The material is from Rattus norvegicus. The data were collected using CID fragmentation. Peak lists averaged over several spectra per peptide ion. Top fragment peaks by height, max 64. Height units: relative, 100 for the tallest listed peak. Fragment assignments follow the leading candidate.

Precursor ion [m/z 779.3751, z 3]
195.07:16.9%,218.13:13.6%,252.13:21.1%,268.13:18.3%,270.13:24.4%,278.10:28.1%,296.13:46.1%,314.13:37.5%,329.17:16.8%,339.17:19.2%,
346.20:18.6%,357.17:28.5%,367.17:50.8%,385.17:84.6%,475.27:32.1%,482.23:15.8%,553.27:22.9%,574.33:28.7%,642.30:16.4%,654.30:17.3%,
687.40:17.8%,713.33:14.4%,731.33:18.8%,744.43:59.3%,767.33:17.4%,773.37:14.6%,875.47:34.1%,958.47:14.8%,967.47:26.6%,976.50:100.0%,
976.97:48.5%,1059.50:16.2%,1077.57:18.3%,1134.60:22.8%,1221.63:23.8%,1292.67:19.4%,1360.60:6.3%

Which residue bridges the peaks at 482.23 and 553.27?
The gap is 71.04, which matches alanine (A), residue mass 71.04.

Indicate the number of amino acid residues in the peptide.
Residue count: 24.

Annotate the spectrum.
346.20 [y3 +QAK], 475.27 [y4 +E], 574.33 [y5 +V], 687.40 [y6 +L], 744.43 [y7 +G], 875.47 [y8 +M], 976.50 [y9 +T], 1077.57 [y10 +T], 1134.60 [y11 +G], 1221.63 [y12 +S], 1292.67 [y13 +A], 314.13 [b3 +Q[-17.0265]TT], 385.17 [b4 +A], 482.23 [b5 +P], 553.27 [b6 +A], 654.30 [b7 +T], 1360.60 [b15], 958.47 [y9-H2O], 967.47 [y20-H2O 2+], 296.13 [b3-H2O], 367.17 [b4-H2O], 767.33 [b8-H2O], 773.37 [precursor-H2O 3+]

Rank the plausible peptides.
{"Q[-17.0265]TTAPATMSTAASGTTMGLVEQAK": "99%"}

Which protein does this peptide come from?
Calcium/calmodulin-dependent protein kinase type II subunit beta (Camk2b, P08413), residues 319 to 342.

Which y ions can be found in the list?
y3, y4, y5, y6, y7, y8, y9, y10, y11, y12 and y13.